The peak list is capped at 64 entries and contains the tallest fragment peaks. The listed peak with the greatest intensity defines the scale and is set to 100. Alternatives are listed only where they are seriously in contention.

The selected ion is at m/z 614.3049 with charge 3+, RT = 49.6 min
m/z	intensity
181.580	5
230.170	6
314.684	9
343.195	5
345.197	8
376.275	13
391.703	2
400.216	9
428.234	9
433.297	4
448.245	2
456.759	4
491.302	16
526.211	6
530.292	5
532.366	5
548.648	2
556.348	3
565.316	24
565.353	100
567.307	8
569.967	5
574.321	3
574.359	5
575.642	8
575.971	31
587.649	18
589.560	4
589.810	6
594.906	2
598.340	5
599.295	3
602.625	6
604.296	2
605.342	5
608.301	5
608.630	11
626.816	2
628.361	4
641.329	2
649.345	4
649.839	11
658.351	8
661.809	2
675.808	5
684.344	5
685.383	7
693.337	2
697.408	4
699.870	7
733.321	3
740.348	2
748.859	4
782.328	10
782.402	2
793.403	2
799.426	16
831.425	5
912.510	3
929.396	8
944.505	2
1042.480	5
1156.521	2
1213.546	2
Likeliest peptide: (+229.16)-DT(+79.97)QQFINGHDK(+229.16)
ID confidence: 99%
PTMs: a TMT 6/10/11-plex tag on the N-terminus, phosphorylation on T2 and a TMT 6/10/11-plex tag on K11; Calculated mass: 1839.8922 Da; Error: +0.4 ppm; Explained intensity: 45%; Cleavages seen: 9 of 10; Protein: Niemann-Pick type C1-related protein (NCR1, Q8I266); Position in protein: 1021-1031; Organism: Plasmodium falciparum; Observed mass: 1839.893 Da; Stretches of unproven order: none
Peaks accounted for: whole tag (230.170); y3^2+ (314.684); y4^2+ (343.195); b1 (345.197); y1 (376.275); y5-NH3^2+ (391.703); y5^2+ (400.216); b2-H3PO4 (428.234); y6-NH3^2+ (448.245); y6^2+ (456.759); y2 (491.302); b2 (526.211); y7^2+ (530.292); precursor-H2O^3+ (608.301); precursor-NH3^3+ (608.630); b9-H3PO4^2+ (626.816); y3 (628.361); y9-H2O^2+ (649.345); y9-NH3^2+ (649.839); y9^2+ (658.351); b9^2+ (675.808); y4 (685.383); y10-H3PO4^2+ (699.870); b10^2+ (733.321); y10-NH3^2+ (740.348); y10^2+ (748.859); b4 (782.328); y5-NH3 (782.402); y5 (799.426); b5-H3PO4 (831.425); y6 (912.510); b5 (929.396); b6-H3PO4 (944.505); b6 (1042.480); b7 (1156.521); b8 (1213.546)

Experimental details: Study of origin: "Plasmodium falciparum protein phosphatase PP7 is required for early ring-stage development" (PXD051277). Sample source (organism): Plasmodium falciparum 3D7. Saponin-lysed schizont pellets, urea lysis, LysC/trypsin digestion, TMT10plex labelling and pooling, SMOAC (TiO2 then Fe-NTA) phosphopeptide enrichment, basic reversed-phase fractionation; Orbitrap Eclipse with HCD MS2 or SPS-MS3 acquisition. Experimental condition: strain: 3D7 DiCre PP7-HA:loxP; material: schizonts (saponin-lysed parasite pellet); medium: RPMI 1640 with Albumax II in human erythrocytes; extract: SMOAC phosphopeptide enrichment, basic reversed-phase fractionation; tmt channels: vehicle (DMSO) vs rapamycin-induced PP7 disruption, 5 each; fraction: fraction 4. The proteins underwent trypsin digestion. How were the spectra acquired? On Orbitrap Eclipse, using CID.